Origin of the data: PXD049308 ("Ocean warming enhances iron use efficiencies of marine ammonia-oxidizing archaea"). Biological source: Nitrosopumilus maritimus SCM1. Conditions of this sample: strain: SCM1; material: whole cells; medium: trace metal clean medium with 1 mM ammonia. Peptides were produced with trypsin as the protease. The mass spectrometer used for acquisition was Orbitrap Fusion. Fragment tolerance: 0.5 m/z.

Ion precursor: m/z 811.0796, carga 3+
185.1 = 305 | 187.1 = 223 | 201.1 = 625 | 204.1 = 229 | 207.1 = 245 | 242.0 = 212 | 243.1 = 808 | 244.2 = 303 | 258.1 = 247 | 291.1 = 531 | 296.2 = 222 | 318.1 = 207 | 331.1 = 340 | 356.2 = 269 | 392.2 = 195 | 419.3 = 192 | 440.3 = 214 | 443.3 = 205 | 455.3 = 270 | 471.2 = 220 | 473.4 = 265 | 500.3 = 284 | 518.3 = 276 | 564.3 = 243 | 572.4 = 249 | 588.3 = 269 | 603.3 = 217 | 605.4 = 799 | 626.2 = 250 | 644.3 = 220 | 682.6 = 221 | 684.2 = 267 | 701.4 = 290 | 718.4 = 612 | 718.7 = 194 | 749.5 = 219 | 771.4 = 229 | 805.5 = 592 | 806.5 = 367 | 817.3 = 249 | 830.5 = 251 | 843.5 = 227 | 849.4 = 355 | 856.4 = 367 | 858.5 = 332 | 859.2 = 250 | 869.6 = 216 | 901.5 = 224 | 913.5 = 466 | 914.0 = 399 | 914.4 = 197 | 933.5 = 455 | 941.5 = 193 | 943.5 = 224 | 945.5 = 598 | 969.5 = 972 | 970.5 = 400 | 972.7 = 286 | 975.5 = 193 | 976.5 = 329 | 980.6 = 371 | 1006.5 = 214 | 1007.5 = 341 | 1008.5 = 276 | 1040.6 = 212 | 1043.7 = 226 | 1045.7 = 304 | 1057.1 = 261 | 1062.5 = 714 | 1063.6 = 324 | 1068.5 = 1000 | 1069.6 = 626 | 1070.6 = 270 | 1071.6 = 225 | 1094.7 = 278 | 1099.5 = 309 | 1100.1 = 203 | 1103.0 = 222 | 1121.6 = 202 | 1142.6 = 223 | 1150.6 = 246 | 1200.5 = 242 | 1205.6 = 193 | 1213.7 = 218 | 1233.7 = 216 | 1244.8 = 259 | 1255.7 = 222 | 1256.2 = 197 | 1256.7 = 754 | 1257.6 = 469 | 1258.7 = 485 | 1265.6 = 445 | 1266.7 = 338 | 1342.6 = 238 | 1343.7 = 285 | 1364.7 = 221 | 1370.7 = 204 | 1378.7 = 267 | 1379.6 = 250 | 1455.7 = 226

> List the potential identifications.
DFIHIDDLVMGIEQSISNISGK (99%)

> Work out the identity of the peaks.
187.1 y2-NH3; 204.1 y2; 291.1 y3; 500.3 y5-H2O; 518.3 y5; 588.3 y11(2+) or y6-NH3; 605.4 y6; 682.6 y13(2+); 701.4 y7-NH3; 718.4 y7; 805.5 y8; 806.5 y8+i; 856.4 b7; 914.0 b16(2+); 933.5 y9; 941.5 a8; 969.5 b8; 970.5 b8+i; 1040.6 a9; 1062.5 y10; 1063.6 y10+i; 1068.5 b9; 1069.6 b9+i; 1256.7 b11; 1257.6 b11+i

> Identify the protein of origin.
NAD-dependent epimerase/dehydratase (Nmar_0168, A9A1U3), residues 209 to 230.

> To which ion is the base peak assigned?
m/z 1068.5 is labelled b9, which refers to the first 9 residues (DFIHIDDLV), charge 1+.

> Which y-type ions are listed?
y2, y3, y5, y6, y7, y8, y9, y10 and y13.

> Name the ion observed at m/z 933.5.
m/z 933.5 = y9; the last 9 residues (QSISNISGK), charge 1+.